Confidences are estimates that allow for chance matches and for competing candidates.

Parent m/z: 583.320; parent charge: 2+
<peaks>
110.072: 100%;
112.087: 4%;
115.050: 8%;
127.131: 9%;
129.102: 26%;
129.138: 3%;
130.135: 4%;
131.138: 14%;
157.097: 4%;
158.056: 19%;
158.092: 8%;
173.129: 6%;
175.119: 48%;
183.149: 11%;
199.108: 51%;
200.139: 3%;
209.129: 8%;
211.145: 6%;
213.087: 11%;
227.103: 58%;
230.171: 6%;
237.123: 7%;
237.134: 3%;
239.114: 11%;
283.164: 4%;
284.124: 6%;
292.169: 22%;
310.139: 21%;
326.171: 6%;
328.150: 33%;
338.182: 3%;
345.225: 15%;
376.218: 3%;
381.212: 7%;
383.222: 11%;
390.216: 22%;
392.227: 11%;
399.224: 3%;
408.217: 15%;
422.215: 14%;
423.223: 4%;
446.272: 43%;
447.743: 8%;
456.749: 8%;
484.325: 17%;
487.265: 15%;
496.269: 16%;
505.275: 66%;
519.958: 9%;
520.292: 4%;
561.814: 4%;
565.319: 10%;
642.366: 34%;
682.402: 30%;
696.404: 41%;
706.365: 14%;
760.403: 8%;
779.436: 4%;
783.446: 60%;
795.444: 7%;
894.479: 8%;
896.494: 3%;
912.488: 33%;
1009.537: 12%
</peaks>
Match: [Carbamyl]-LPETVHTAVR
Assignment confidence: 0.99
Close rivals: -
Mods: carbamylation on the N-terminus; Elemental formula: C50H84N16O16; Theoretical neutral mass: 1164.6251 Da; Intensity explained: 67%; Protein: Transportin-3 (TNPO3, Q9Y5L0); Residues: 469-478; Organism: Homo sapiens; Neutral mass: 1164.625 Da
Peak annotations:
* 110.072 = immonium H
* 505.275 = y9++
* 783.446 = y7
* 227.103 = PE internal
* 199.108 = PE-CO internal
* 175.119 = y1
* 446.272 = y4
* 328.150 = PET internal
* 912.488 = y8
* 682.402 = y6
* 129.102 = a1
* 292.169 = y5++
* 310.139 = PET-H2O internal
* 496.269 = b9++
* 345.225 = y3
* 1009.537 = y9
* 383.222 = y7-H2O++
* 239.114 = HT internal
* 392.227 = y7++
* 565.319 = y5-H2O
* 447.743 = y8-H2O++
* 456.749 = y8++
* 894.479 = y8-H2O
* 158.092 = y1-NH3
* 112.087 = immonium R-NH3
* 157.097 = b1
* 283.164 = y5-H2O++
* 237.134 = VH internal
* 338.182 = TVH internal

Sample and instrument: The sample derives from Homo sapiens. The sample: strain: U1810; material: lung cancer cell line cells; time: 32 h after transfection; method: TMT-10plex, HiRIEF, Q Exactive. Enzyme: trypsin. Note that fragmentation was by HCD.